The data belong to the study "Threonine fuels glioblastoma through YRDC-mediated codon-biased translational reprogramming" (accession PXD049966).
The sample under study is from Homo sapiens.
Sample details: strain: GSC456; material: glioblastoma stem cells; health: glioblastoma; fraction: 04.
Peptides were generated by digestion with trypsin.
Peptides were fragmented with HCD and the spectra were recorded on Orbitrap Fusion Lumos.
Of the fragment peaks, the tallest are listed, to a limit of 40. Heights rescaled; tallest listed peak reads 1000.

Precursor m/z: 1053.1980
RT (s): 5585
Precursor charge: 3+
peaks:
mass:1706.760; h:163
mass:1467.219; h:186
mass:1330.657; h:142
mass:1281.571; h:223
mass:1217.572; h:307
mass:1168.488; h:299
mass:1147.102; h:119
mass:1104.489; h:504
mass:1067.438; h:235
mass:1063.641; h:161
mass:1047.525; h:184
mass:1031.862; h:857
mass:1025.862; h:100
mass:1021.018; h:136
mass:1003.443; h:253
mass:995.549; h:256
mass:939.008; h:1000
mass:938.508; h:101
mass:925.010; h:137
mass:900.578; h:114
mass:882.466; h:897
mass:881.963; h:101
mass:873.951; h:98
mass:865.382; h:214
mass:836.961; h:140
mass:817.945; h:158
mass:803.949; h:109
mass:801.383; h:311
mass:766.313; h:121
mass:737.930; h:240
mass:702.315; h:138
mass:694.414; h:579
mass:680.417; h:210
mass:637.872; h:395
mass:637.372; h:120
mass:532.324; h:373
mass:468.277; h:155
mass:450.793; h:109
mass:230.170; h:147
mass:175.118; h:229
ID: [TMTpro]-YK[TMTpro]YPNISC[Carbamidomethyl]ELLTSDVSQM[Oxidation]NDR
Est. probability: 0.99
Chemical formula: C123[13C]14H219N31[15N]4O45S2
Calculated monoisotopic mass: 3156.5717 Da
Mass error: +0.2 ppm
Share of listed intensity explained: 86%
Cleavages seen: 14 of 20
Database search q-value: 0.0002
Protein: Serine/threonine-protein phosphatase 6 regulatory subunit 3 (PPP6R3, Q5H9R7)
Species: Homo sapiens
Neutral mass: 3156.572 Da
Stretches of unproven order: P4-N5, S13-D14, S16-D20
Assignments: [(175.12, "y1"), (450.79, "b2++"), (468.28, "b1"), (532.32, "b3++"), (637.87, "b5++"), (694.41, "b6++"), (702.32, "y6-CH4SO"), (737.93, "b7++"), (766.31, "y6"), (801.38, "y7-CH4SO"), (817.95, "b8++"), (865.38, "y7"), (873.95, "b9-NH3++"), (882.47, "b9++"), (900.58, "b2"), (939.01, "b10++"), (995.55, "b11++"), (1003.44, "y9-CH4SO"), (1031.86, "prec-CH4SO+++"), (1047.53, "prec-NH3+++"), (1063.64, "b3"), (1067.44, "y9"), (1104.49, "y10-CH4SO"), (1147.10, "b14++"), (1168.49, "y10"), (1217.57, "y11-CH4SO"), (1281.57, "y11"), (1330.66, "y12-CH4SO"), (1706.76, "y15-CH4SO")]